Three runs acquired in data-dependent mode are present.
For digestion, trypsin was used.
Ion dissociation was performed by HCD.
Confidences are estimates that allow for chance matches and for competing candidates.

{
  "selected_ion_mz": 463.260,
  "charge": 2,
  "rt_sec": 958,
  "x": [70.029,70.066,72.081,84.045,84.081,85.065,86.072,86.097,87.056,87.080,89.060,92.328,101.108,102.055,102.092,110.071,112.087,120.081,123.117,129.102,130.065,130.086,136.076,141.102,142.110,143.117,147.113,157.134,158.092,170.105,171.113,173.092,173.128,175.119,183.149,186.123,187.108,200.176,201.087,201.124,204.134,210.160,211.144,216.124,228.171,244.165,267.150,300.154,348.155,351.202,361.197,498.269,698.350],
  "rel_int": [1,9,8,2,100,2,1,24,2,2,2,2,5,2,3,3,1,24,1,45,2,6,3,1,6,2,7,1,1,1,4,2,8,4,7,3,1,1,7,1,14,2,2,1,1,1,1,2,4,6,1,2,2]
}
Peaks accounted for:
mz,ion
147.113,y1 +K
204.134,y2 +G
351.202,y3 +F
498.269,y4 +F
698.350,y6 +AE
228.171,b2 +KV
129.102,y1-H2O
130.086,y1-NH3
186.123,y2-H2O
187.108,y2-NH3
210.160,b2-H2O
211.144,b2-NH3
101.108,a1
200.176,a2
300.154,int. VAE
348.155,int. AEF
72.081,imm. V
84.045,imm. E-H2O
84.081,imm. K-NH3
102.055,imm. E
120.081,imm. F
ID: KVAEFFGK
Chance of being right: 0.99
Matched intensity: 69% | Backbone bonds with an ion: 5 of 7 | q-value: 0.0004 | Precursor neutral mass: 924.505 Da | Order not fixed by the main ion series: K1-V2, A3-E4